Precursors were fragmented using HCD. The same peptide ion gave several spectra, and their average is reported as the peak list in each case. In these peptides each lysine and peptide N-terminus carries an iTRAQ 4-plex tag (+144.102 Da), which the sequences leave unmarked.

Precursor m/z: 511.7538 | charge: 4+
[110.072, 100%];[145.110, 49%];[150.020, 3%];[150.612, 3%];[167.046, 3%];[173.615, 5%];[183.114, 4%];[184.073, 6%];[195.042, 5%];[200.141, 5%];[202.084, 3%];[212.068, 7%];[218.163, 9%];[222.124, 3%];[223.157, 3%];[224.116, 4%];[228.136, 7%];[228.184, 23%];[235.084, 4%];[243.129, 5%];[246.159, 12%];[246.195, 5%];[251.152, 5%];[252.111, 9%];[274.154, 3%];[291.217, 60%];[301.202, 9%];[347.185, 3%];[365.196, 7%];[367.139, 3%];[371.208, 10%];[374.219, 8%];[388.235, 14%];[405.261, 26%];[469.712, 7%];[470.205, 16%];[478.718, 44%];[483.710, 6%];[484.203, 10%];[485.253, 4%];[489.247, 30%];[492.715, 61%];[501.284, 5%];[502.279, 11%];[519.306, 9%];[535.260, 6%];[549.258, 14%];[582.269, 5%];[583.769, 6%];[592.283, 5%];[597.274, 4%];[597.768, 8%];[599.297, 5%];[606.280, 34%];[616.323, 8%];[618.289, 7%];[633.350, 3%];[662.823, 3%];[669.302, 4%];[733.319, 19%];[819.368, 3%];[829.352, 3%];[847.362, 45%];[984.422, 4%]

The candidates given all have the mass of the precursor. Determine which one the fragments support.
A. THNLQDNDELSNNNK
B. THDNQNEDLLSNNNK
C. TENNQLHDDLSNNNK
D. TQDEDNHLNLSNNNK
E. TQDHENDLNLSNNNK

Answer: D
The b and y ion matches total 7 for A, 7 for B, 8 for C, 15 for D and 12 for E.

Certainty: almost certain
Matched peaks:
imm(H)	110.072
intact tag	145.110
SN-H2O internal	184.073
LN-CO internal	200.141
SN internal	202.084
a1	218.163
HL-CO internal	223.157
NH-CO internal	224.116
LN internal	228.136
b1	246.159
HL internal	251.152
NH internal	252.111
y1	291.217
NHL internal	365.196
DNH internal	367.139
b2	374.219
y2-NH3	388.235
y2	405.261
b7-H2O^2	483.710
b7-NH3^2	484.203
b3	489.247
b7^2	492.715
y3-NH3	502.279
y3	519.306
b8^2	549.258
b9-H2O^2	597.274
b9-NH3^2	597.768
b9^2	606.280
y4-NH3	616.323
b4	618.289
y4	633.350
b10^2	662.823
b5	733.319
a6	819.368
b6-H2O	829.352
b6	847.362
b7	984.422